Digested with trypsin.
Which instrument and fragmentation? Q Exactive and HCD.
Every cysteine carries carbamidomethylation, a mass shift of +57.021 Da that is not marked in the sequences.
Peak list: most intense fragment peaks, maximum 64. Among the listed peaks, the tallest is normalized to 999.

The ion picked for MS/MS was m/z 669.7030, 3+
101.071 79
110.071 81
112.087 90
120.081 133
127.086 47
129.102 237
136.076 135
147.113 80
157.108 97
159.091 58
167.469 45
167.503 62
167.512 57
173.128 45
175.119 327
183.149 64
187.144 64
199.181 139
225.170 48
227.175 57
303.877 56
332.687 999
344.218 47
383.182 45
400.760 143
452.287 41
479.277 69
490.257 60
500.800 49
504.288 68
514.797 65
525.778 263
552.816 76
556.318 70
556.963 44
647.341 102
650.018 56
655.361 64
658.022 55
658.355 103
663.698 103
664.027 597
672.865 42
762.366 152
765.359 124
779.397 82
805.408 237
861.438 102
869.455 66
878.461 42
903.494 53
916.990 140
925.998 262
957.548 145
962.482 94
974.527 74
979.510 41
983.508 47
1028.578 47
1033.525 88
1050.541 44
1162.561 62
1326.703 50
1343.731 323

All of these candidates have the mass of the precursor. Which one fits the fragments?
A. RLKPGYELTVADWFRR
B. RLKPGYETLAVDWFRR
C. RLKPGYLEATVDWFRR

Best fit: C

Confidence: 0.99
Peaks accounted for: y4^2 (332.69), p-NH3^3 (664.03), y1 (175.12), b12 (1343.73), y8^2 (525.78), y15^2 (926.00), y13^2 (805.41), y5-NH3 (762.37), b8 (957.55), b15^2 (916.99), Imm-Y (136.08), Imm-F (120.08), p-H2O^3 (663.70), y4-NH3 (647.34), y6-NH3 (861.44), y1-H2O (157.11), y7-NH3 (962.48), Imm-R-NH3 (112.09), y8-NH3 (1033.53), y5 (779.40), b10-H2O^2 (556.32), b8^2 (479.28), y14^2 (869.46), b9^2 (514.80), y9-NH3 (1162.56), y7^2 (490.26), Imm-W (159.09), b12-NH3 (1326.70), b9 (1028.58), b2-NH3^2 (127.09), y8 (1050.54), y6 (878.46), y7 (979.51)